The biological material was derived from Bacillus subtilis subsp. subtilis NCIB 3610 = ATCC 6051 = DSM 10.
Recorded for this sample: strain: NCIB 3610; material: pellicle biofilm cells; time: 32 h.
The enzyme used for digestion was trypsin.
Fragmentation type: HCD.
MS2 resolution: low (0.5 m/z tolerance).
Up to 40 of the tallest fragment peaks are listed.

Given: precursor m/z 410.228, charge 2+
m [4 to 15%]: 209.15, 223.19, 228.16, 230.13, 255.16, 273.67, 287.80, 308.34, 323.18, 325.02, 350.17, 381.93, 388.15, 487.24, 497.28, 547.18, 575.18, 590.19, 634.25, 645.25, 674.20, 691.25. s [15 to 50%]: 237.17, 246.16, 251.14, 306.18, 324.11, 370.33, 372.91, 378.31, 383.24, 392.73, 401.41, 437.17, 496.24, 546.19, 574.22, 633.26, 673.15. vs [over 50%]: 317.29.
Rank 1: GEHLHVK - 0.50 or GEHIHVK - 0.50
I/L variants: identical fragment masses.
Neutral mass: 818.441 Da
Peak annotations (best match):
  317.29 y5²⁺
  574.22 b5
  324.11 b3
  496.24 y4
  383.24 y3
  437.17 b4
  246.16 y2
  546.19 a5
  633.26 y5
  673.15 b6
  401.41 parent-H2O²⁺
  645.25 a6
  575.18 b5 13C
  634.25 y5 13C
  228.16 y2-H2O
  674.20 b6 13C
  497.28 y4 13C